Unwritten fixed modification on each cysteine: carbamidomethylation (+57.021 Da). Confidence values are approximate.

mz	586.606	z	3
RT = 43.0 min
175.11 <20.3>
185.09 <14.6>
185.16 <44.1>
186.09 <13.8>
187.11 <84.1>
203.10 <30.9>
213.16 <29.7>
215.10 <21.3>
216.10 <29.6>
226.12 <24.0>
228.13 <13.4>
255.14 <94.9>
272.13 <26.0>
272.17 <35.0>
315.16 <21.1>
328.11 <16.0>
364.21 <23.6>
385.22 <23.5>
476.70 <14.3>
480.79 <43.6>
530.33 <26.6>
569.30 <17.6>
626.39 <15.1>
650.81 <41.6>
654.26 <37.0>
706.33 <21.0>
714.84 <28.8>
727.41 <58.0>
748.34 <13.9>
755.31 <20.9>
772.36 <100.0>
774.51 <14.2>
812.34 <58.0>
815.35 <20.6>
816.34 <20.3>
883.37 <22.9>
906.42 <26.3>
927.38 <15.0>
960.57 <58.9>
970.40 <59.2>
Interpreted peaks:
385.22: y_6++
650.81: y_11++
714.84: y_12++
772.36: y_13++
215.10: b_2
706.33: y_12-NH3++
187.11: a_2
Shortlist:
- DVDQETGEDLNPNRR (prob. 90%)
Modifications: none
Elemental formula: C69H112N24O30
Share of listed intensity explained: 25%

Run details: The sample derives from Cricetulus griseus. Experimental condition: strain: CHO-K1 (monoclonal antibody producing); material: cells; medium: SFM-II; treatment: 37 °C (no shift). Enzyme: trypsin. How were the spectra acquired? On Orbitrap Eclipse, using HCD.